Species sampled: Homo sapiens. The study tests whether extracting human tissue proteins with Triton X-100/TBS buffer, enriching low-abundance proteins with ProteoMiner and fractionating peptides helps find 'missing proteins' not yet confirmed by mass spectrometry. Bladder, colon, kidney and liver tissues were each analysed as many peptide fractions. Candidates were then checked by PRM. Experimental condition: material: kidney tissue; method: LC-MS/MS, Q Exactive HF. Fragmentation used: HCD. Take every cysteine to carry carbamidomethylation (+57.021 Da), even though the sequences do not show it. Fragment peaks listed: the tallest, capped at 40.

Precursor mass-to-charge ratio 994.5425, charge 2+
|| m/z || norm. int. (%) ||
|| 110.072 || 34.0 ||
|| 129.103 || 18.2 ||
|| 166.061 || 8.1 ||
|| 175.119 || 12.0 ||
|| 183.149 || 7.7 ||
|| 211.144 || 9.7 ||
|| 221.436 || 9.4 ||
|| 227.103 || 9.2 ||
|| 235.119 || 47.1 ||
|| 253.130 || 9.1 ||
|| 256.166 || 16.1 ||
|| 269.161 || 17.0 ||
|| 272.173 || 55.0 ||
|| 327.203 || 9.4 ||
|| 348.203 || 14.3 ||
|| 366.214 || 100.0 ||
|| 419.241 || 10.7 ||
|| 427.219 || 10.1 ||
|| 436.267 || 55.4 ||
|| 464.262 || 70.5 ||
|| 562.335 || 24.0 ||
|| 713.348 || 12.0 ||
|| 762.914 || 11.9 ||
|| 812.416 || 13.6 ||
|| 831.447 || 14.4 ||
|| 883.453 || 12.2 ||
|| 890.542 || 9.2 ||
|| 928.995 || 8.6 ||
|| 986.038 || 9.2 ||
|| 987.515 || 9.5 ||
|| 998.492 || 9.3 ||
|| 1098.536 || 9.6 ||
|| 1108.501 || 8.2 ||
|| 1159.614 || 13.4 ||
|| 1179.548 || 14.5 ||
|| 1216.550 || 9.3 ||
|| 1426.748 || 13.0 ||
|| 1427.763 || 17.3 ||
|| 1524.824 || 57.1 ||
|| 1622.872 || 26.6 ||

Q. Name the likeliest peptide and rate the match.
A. AALAHPFFQDVTKPVPHL 99%

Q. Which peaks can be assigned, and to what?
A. 110.072 immonium H; 235.119 HP internal; 256.166 b3; 269.161 y2; 327.203 b4; 348.203 y3-H2O; 366.214 y3; 419.241 LAHP internal; 436.267 a5; 464.262 b5; 562.335 y5; 762.914 y13²⁺; 831.447 y14²⁺; 890.542 y8; 928.995 b17²⁺; 1098.536 b10; 1426.748 b13; 1427.763 y12; 1524.824 y13; 1622.872 b15

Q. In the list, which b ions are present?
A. b3, b4, b5, b10, b13, b15 and b17.

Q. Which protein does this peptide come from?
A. Cyclin-dependent kinase 2 (CDK2, P24941), residues 279 to 296.